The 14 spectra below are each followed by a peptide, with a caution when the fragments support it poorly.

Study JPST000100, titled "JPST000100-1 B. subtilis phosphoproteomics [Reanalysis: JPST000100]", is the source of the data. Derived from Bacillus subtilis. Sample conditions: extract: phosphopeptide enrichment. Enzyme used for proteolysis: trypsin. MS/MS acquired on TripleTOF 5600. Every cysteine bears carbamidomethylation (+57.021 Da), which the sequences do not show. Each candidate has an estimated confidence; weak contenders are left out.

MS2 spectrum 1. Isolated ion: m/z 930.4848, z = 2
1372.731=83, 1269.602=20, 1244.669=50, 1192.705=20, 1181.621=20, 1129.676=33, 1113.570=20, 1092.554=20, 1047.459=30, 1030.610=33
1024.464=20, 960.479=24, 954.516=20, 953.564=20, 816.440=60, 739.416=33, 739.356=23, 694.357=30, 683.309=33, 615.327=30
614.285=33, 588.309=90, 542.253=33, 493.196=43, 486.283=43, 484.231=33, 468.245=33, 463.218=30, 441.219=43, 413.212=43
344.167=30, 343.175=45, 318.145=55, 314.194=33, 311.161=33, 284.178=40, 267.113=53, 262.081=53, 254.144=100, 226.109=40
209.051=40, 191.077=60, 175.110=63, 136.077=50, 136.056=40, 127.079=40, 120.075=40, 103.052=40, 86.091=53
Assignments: 318.145 b3; 343.175 y3-H2O; 588.309 y5; 1244.669 y11; 1372.731 y13
Possible sequences:
- M[Oxidation]AVGLGADVTIIDLNADR - 60%
- something else - 40%

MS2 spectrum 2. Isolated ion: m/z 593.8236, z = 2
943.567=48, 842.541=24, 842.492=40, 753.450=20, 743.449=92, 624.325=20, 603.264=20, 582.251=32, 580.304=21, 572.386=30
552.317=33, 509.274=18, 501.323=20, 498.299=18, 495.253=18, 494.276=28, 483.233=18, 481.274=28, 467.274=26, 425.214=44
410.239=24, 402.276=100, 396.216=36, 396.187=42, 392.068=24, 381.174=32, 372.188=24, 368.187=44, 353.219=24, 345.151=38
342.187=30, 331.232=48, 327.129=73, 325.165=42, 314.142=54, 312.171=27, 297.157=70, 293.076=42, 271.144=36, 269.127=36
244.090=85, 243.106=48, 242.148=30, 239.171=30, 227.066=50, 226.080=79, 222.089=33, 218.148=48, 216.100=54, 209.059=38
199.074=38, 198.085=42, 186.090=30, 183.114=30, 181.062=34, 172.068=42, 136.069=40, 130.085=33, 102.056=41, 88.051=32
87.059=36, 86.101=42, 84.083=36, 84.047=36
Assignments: 84.083 imm K-NH3; 102.056 imm E; 130.085 y1-NH3; 216.100 a2; 218.148 y2; 226.080 b2-H2O; 227.066 b2-NH3; 244.090 b2; 271.144 int VGN; 327.129 b3-H2O; 331.232 y3; 372.188 int TVGN; 402.276 y4; 483.233 b5-H2O; 572.386 y6; 743.449 y8; 943.567 y10
Possible sequences:
- NETVGNAVALAK - 99%
Matched intensity: 37%; Protein: 2,3-bisphosphoglycerate-independent phosphoglycerate mutase (gpmI, P39773); Protein positions: 18-29

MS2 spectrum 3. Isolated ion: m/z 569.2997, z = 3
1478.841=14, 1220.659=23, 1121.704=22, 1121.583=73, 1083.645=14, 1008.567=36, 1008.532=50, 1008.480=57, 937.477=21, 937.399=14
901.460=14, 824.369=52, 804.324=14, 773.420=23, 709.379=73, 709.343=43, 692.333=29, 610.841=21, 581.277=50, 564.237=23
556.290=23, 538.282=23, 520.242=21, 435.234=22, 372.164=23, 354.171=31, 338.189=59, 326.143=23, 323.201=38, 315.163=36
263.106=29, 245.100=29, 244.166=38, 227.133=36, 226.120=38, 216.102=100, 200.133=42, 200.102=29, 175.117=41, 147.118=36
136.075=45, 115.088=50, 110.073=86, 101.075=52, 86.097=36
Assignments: 86.097 imm L/I; 115.088 a2; 136.075 imm Y; 175.117 y1; 200.102 b3; 338.189 y2; 564.237 y4-NH3; 581.277 y4; 610.841 y10(2+); 692.333 y5-NH3; 709.379 y12-H2O(2+); 937.477 y7; 1121.583 y9; 1220.659 y10
Possible sequences:
- AAGASQVIAIDKNEYR - 90%
Matched intensity: 35%; Protein: L-threonine 3-dehydrogenase (tdh, O31776); Protein positions: 190-205

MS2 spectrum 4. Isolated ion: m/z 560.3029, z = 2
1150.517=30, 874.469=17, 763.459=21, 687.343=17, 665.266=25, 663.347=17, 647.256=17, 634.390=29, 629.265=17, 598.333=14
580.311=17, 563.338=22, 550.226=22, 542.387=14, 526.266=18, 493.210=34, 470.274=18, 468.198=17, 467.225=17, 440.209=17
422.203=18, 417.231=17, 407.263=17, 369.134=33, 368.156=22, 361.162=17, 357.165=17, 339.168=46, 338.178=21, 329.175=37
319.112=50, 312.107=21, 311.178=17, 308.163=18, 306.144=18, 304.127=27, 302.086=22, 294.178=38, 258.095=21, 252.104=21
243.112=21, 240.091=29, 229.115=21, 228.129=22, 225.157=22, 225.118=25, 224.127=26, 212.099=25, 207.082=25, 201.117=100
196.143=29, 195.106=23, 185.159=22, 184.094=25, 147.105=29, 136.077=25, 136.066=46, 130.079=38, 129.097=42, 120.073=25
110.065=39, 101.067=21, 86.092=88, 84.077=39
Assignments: 229.115 b2; 294.178 y2; 339.168 b3-H2O; 407.263 y3; 634.390 y6; 874.469 y8-NH3
Possible sequences:
- DLQEAGVLFK - 90%
Matched intensity: 10%; Protein: Valine--tRNA ligase (valS, Q05873); Protein positions: 329-338

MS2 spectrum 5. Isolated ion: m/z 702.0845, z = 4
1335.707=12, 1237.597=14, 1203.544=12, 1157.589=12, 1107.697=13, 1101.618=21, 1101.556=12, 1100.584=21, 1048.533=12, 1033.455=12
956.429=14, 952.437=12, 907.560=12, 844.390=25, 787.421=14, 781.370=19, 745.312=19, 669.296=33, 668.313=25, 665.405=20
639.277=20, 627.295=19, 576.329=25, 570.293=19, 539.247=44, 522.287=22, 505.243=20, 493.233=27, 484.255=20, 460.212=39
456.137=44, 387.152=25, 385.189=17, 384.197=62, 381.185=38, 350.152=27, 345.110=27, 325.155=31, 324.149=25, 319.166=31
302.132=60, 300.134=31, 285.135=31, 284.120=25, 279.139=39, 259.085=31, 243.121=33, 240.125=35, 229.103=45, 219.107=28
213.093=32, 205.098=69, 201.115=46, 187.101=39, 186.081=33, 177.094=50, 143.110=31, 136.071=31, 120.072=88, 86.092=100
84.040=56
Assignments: 205.098 b2; 539.247 y5; 781.370 y7; 844.390 b16-H2O(2+); 1237.597 y11
Possible sequences:
- GFGFIEVEGGDDVFVHFTAIEGDGYK - 60%
- something else - 40%

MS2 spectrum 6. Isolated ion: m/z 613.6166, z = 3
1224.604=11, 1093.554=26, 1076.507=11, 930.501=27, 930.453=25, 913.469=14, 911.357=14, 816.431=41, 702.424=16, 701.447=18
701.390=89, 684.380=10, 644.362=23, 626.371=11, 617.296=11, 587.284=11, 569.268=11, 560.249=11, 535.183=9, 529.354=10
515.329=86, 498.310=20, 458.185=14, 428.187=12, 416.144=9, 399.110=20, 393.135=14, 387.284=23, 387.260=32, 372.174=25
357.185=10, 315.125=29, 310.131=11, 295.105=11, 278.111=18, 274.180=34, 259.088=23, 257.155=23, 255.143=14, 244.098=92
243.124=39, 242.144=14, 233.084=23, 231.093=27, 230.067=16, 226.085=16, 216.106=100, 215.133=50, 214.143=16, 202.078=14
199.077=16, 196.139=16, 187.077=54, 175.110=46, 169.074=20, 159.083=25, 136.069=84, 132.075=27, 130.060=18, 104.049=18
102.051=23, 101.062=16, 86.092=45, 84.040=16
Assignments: 104.049 imm M; 257.155 y2-NH3; 274.180 y2; 357.185 b3; 498.310 y4-NH3; 515.329 y4; 626.371 y5-H2O; 644.362 y5; 684.380 y6-NH3; 701.390 y6; 816.431 y7; 930.453 y8; 1076.507 y9-NH3
Possible sequences:
- GWLEEMYNDGEQLVR - 90%
Matched intensity: 24%; Protein: Sporulation-control protein spo0M (spo0M, P71088); Protein positions: 217-231

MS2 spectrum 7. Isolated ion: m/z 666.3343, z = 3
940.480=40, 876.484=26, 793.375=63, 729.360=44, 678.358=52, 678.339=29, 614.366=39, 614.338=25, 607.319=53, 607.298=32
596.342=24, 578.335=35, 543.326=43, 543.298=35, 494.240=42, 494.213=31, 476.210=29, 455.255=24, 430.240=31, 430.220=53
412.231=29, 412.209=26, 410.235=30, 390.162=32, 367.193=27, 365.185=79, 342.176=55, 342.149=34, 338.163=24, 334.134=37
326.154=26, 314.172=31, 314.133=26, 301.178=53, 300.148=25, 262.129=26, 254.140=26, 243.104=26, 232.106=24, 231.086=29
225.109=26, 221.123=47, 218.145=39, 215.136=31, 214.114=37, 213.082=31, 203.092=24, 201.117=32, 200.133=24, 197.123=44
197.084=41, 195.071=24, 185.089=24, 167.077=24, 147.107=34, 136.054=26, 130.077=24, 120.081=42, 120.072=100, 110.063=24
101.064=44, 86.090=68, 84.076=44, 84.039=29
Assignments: 101.064 y2-NH3(2+); 120.081 imm F; 342.176 b3; 365.185 y3; 455.255 b4; 476.210 y4-H2O; 607.319 y5; 678.358 y6; 793.375 y7
Possible sequences:
- VNQIGTLTETFDAIEM[Oxidation]AK - 90%
Matched intensity: 19%; Protein: Enolase (eno, P37869); Protein positions: 340-357

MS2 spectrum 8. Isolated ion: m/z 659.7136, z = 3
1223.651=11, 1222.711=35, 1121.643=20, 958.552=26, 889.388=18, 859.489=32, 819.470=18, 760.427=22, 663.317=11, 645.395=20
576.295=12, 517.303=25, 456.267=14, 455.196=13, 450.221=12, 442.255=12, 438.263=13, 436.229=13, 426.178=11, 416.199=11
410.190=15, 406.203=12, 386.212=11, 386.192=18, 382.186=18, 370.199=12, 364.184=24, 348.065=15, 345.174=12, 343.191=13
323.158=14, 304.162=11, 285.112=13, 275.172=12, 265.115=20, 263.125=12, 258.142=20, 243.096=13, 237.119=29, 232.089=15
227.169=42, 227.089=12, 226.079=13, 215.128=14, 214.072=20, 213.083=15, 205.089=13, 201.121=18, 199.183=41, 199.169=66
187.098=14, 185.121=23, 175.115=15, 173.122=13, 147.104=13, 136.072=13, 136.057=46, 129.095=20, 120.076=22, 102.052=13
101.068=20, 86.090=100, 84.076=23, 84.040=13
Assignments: 199.183 a2; 258.142 y2-NH3; 275.172 y2; 517.303 y4; 645.395 y5; 760.427 y6; 859.489 y7; 958.552 y8
Possible sequences:
- ILLASGSITYVVDKLEQK - 90%
Matched intensity: 16%; Protein: HTH-type transcriptional regulator MhqR (mhqR, O31672); Protein positions: 58-75

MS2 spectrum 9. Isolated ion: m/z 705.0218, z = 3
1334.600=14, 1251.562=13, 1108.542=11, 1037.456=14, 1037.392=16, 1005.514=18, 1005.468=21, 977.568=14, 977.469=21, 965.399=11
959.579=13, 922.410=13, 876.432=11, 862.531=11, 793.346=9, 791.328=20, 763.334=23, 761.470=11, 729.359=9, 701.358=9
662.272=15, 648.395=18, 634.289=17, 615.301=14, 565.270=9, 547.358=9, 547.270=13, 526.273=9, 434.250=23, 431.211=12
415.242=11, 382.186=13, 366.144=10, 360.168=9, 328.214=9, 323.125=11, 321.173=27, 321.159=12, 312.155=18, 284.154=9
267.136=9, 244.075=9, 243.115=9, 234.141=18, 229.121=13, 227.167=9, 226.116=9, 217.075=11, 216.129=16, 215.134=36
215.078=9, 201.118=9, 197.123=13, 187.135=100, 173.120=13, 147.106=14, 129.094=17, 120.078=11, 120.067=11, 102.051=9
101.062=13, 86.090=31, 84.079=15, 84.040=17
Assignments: 234.141 y2; 321.173 y3; 615.301 b5; 648.395 y6; 701.358 a6; 729.359 b6; 761.470 y7; 862.531 y8; 876.432 b7; 977.469 a8; 977.568 y9; 1005.468 b8
Possible sequences:
- TLEDRNFEMDTLTLLSSK - 99%
Matched intensity: 19%; Protein: Aspartate-semialdehyde dehydrogenase (asd, Q04797); Protein positions: 23-40

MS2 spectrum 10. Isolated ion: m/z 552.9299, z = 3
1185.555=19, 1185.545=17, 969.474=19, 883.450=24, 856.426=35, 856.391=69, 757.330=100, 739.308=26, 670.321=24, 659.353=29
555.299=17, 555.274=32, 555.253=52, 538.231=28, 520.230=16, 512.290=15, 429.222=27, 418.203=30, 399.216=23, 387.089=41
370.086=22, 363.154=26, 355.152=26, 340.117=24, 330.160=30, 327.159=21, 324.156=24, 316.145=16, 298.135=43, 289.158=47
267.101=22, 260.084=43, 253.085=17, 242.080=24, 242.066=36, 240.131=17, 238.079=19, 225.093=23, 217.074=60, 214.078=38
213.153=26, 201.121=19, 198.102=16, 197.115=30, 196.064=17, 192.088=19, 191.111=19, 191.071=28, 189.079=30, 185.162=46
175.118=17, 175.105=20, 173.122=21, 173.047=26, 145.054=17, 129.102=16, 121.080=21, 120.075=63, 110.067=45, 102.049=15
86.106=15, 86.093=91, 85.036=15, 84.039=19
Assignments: 175.118 y1; 242.080 b3-H2O; 260.084 b3; 289.158 y2; 418.203 y3; 538.231 y4-NH3; 555.253 y4; 739.308 y6-H2O; 757.330 y6; 856.391 y7; 969.474 y8; 1185.545 y10
Possible sequences:
- DGSLVSEIVSDHENR - 99%
Matched intensity: 25%; Protein: Penicillin-binding protein 4 (pbpD, P40750); Protein positions: 62-76

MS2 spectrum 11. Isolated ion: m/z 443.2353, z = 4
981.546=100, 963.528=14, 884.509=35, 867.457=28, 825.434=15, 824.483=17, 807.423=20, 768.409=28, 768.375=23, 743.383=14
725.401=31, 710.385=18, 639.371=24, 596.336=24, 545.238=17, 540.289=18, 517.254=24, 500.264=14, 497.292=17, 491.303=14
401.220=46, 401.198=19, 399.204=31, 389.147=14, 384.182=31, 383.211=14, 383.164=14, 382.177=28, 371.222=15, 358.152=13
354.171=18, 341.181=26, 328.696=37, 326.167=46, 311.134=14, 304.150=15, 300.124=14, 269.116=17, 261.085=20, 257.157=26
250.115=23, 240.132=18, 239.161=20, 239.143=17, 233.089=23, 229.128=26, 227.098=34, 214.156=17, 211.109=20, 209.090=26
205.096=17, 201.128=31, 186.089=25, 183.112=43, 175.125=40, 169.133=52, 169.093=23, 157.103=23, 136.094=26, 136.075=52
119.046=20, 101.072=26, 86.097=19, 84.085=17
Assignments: 101.072 imm Q; 136.075 imm Y; 186.089 int GGA; 328.696 y5(2+); 382.177 b5-NH3; 383.211 y3-H2O; 384.182 y3-NH3; 399.204 b5; 401.220 y3; 540.289 y4-NH3; 545.238 b6-NH3; 596.336 y10-NH3(2+); 743.383 y12(2+); 768.409 y6-NH3; 807.423 y14(2+); 867.457 y7-NH3; 884.509 y7; 963.528 y8-H2O; 981.546 y8
Possible sequences:
- VGGANYQVPVEVRPER - 90%
Matched intensity: 37%; Protein: Small ribosomal subunit protein uS7 (rpsG, P21469); Protein positions: 80-95

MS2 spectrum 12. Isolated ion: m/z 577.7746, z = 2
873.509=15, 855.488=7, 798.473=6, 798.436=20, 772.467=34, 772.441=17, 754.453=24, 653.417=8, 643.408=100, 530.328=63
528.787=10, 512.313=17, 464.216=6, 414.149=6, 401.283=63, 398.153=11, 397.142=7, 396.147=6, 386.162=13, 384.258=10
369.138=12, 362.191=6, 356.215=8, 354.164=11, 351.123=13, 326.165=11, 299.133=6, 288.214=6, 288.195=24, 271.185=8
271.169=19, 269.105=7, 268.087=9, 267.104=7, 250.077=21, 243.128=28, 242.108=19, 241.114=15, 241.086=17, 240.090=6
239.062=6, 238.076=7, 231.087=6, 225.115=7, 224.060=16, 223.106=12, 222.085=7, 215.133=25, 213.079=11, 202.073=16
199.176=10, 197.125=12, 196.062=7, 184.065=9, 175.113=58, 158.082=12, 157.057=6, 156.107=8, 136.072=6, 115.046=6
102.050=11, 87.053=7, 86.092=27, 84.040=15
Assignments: 356.215 int LEL; 384.258 y3-NH3; 401.283 y3; 512.313 y4-H2O; 528.787 p-H3PO4(2+); 530.328 y4; 643.408 y5; 754.453 y6-H2O; 772.467 y6; 855.488 y7-H2O; 873.509 y7
Possible sequences:
- S[Phospho]NTELELLR - 95%
Matched intensity: 35%; Protein: Protein AroA(G) (aroA, P39912); Protein positions: 2-10

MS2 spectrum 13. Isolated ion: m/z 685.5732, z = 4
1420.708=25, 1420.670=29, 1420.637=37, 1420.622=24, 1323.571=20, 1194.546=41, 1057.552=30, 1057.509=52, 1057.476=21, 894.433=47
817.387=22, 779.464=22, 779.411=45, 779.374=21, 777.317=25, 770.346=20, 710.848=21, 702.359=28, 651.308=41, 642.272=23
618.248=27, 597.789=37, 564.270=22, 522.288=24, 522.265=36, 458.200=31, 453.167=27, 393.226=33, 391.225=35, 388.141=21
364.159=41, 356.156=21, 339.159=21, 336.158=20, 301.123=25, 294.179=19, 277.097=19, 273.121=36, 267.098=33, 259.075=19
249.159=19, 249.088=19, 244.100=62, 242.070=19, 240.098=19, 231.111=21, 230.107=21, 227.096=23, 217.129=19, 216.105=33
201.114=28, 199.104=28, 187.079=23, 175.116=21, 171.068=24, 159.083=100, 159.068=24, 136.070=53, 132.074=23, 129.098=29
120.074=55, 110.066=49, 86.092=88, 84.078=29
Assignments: 175.116 y1; 273.121 int GAGS; 356.156 b5-H2O; 364.159 int PEH; 393.226 y3; 458.200 int GWVD; 522.265 y4; 597.789 y9(2+); 618.248 b7-H2O; 651.308 y5; 770.346 int PEHYDK; 779.411 y6; 894.433 y7; 1057.509 y8; 1194.546 y9; 1323.571 y10; 1420.637 y11
Possible sequences:
- TGAGSDFLGWVDLPEHYDKEEFAR - 90%
Matched intensity: 30%; Protein: Glucose-6-phosphate isomerase (pgi, P80860); Protein positions: 38-61

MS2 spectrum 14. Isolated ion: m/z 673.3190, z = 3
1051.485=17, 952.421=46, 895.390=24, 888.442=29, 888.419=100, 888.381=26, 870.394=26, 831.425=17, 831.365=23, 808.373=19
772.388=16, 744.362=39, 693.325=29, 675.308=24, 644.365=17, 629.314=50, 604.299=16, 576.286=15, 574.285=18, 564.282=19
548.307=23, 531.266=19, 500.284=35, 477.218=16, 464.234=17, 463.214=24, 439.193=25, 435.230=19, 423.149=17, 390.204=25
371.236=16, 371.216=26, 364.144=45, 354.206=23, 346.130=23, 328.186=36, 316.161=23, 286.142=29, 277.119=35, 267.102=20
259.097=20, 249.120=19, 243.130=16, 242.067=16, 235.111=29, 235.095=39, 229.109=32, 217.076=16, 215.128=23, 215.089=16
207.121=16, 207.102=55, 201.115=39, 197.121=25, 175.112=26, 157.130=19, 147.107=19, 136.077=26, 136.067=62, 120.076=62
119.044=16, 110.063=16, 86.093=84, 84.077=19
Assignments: 136.077 imm Y; 316.161 b3-H2O; 435.230 y3; 439.193 y7-H2O(2+); 463.214 b4; 500.284 y4-CH4SO; 564.282 y4; 675.308 y5-H2O; 693.325 y5; 772.388 b7-H2O; 895.390 y7; 952.421 y8
Possible sequences:
- VSFEIVDLYGSDEEM[Oxidation]LR - 90%
Matched intensity: 18%; Protein: Surfactin synthase subunit 2 (srfAB, Q04747); Protein positions: 3195-3211